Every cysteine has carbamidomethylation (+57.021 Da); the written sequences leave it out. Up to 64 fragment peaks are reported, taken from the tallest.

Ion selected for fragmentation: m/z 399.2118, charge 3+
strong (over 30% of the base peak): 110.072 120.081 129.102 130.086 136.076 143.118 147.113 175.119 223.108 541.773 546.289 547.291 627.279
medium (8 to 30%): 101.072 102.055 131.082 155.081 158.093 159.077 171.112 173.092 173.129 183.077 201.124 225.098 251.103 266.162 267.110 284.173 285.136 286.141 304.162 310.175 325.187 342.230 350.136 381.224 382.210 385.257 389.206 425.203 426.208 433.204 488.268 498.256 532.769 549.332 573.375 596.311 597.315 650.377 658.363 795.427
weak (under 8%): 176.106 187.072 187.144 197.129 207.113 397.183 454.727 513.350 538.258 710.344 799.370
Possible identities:
- ISAEHGIGFHK (high, 99%)
Mods: none
Elemental formula: C54H82N16O15
Calculated mass: 1194.6146 Da
Precursor error: -0.8 ppm
Precursor neutral mass: 1194.614 Da
Termini: one end was not made by the enzyme
Residues the ladder does not order: A3-E4, G6-F9
Interpreted peaks: 102.055 Imm-E, 110.072 Imm-H, 120.081 Imm-F, 129.102 y_1-H2O, 130.086 y_1-NH3, 147.113 y_1, 173.129 a_2, 201.124 b_2, 266.162 y_2-H2O, 284.173 y_2, 498.256 y_9^2, 532.769 y_10-H2O^2, 538.258 b_5, 541.773 y_10^2, 658.363 y_6, 795.427 y_7

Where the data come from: Digested with trypsin. The technique used to fragment the peptides was HCD.